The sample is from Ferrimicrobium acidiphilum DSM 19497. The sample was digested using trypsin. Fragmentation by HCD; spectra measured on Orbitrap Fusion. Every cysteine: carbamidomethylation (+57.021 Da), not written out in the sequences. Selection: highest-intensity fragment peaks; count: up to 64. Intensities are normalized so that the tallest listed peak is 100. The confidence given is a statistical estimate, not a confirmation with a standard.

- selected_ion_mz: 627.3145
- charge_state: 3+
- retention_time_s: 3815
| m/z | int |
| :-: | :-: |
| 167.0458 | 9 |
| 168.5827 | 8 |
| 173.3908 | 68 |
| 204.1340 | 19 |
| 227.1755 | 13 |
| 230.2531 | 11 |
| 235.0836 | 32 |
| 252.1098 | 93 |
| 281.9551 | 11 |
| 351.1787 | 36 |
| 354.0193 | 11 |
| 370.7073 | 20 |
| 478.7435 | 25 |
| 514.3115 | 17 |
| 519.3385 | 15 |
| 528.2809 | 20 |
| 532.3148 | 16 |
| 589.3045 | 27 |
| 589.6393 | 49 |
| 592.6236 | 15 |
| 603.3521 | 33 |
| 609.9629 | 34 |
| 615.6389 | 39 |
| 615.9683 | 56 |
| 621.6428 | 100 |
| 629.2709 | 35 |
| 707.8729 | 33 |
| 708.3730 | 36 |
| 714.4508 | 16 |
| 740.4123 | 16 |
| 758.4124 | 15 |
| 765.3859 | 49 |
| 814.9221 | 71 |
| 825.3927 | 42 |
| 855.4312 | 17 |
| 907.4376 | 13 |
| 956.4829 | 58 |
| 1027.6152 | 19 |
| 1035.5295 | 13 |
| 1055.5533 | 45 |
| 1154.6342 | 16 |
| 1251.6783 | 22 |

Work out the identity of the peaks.
  204.1340 y2
  235.0836 b2-NH3
  252.1098 b2
  351.1787 b3
  370.7073 y7++
  478.7435 y9++
  528.2809 y10++
  532.3148 y5
  589.3045 y16+++
  589.6393 y16+++ 13C
  603.3521 y6
  621.6428 precursor-NH3+++
  629.2709 b5
  707.8729 y13++
  708.3730 y13++ 13C
  740.4123 y7
  765.3859 y14++
  814.9221 y15++
  825.3927 b7
  855.4312 y8
  907.4376 b8-NH3
  956.4829 y9
  1055.5533 y10
  1154.6342 y11
  1251.6783 y12

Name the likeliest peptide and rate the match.
NHVDYPVVTDHASLQGK - almost certain, 99%